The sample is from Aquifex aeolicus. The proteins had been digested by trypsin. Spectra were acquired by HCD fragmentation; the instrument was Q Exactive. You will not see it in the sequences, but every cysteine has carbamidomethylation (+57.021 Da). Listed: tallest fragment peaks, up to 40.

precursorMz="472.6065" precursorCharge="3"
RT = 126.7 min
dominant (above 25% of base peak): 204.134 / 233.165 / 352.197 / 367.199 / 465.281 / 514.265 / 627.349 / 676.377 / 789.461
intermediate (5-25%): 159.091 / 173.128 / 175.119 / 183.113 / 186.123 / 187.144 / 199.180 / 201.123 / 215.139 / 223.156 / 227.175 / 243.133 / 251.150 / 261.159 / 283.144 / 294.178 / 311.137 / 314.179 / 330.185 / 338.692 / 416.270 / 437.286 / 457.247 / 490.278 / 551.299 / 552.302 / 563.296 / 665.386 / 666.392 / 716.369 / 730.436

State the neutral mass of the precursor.
1414.798 Da. Working: subtract the proton mass 1.00728 from the m/z, then multiply by 3.

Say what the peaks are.
y2 +GK = 204.134 | y3 +Y = 367.199 | y4 +F = 514.265 | y5 +L = 627.349 | y5++ = 314.179 | b2 +TL = 215.139 | b3 +H = 352.197 | b4 +I = 465.281 | b7 +PGG = 676.377 | b7++ = 338.692 | b8 +L = 789.461 | y2-H2O = 186.123 | a2 = 187.144 | a4 = 437.286 | internal-LL-CO = 199.180 | internal-LH-CO = 223.156 | internal-LL = 227.175 | internal-LF-CO = 233.165 | internal-LH = 251.150 | internal-LF = 261.159 | internal-FY-CO = 283.144 | internal-FY = 311.137

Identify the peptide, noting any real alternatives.
TLHIPGGLLFYGK, confident

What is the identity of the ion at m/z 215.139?
The peak at m/z 215.139 belongs to b2, i.e. the first 2 residues (TL), charge 1+.

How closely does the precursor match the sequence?
The error is +0.3 ppm relative to the theoretical m/z of 472.6064.

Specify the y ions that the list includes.
y2, y3, y4 and y5.

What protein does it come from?
AAA+ ATPase domain-containing protein (aq_1526, O67486), residues 12 to 24.